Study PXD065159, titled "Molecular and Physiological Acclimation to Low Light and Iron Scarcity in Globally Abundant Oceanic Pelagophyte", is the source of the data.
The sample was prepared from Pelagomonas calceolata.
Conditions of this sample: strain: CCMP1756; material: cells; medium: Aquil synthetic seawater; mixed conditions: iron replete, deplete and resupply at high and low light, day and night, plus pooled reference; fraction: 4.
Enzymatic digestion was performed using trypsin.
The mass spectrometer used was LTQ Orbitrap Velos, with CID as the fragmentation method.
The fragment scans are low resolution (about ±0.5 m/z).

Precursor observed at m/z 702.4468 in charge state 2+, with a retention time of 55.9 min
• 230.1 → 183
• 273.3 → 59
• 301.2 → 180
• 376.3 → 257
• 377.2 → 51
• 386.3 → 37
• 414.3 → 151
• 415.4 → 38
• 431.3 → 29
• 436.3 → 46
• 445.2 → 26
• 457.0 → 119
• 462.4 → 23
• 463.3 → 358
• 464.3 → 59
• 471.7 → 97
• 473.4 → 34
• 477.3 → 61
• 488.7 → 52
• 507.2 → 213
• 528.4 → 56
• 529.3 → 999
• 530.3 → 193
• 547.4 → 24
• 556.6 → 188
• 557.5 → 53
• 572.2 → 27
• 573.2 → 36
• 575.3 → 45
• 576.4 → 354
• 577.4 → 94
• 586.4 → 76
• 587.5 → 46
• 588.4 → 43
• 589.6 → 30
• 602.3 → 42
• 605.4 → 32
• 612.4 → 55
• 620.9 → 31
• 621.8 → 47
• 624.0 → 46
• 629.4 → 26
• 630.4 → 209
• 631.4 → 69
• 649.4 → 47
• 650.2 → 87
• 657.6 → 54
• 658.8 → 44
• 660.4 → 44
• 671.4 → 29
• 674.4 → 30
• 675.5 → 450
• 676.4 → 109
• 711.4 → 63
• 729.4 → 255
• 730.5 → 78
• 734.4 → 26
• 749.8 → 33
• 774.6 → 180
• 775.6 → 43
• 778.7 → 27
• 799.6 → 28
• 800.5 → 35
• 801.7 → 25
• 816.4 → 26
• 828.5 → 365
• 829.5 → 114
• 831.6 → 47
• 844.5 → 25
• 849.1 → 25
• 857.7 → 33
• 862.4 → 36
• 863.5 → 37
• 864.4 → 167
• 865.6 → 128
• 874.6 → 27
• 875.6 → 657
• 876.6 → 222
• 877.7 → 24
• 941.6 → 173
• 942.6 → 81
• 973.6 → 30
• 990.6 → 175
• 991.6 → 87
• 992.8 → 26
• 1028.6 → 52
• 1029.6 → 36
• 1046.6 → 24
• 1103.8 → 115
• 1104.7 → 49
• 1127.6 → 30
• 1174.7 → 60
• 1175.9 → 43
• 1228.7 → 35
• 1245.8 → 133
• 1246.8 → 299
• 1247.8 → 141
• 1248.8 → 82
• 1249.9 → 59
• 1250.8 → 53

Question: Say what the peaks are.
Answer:
376.3: y1
463.3: y2
576.4: y3
675.5: y4
774.6: y5
875.6: y6
990.6: y7
1103.8: y8
301.2: b1
414.3: b2
529.3: b3
630.4: b4
729.4: b5
828.5: b6
941.6: b7
1028.6: b8
657.6: y4-H2O
973.6: y7-NH3
612.4: b4-H2O
711.4: b5-H2O
273.3: a1
386.3: a2
800.5: a6
377.2: y1 iso1
415.4: b2 iso1
464.3: y2 iso1
530.3: b3 iso1
577.4: y3 iso1
631.4: b4 iso1
676.4: y4 iso1
730.5: b5 iso1
775.6: y5 iso1
829.5: b6 iso1
876.6: y6 iso1
942.6: b7 iso1
991.6: y7 iso1
1029.6: b8 iso1
1104.7: y8 iso1

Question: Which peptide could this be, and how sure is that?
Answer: (+229.16)-ALDTVVLSK(+229.16)
P(correct): 99%

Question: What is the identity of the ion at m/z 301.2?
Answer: You are looking at b1 at m/z 301.2, which corresponds to the first residue (A), charge 1+.

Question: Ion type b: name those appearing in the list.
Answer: b1, b2, b3, b4, b5, b6, b7 and b8.

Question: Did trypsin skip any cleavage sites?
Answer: No missed sites.

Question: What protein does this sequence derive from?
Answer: Proteasome subunit beta (PCAL00307_LOCUS703, A0A7S3ZJK1), residues 228 to 236; number of other genes with the same peptide: 2.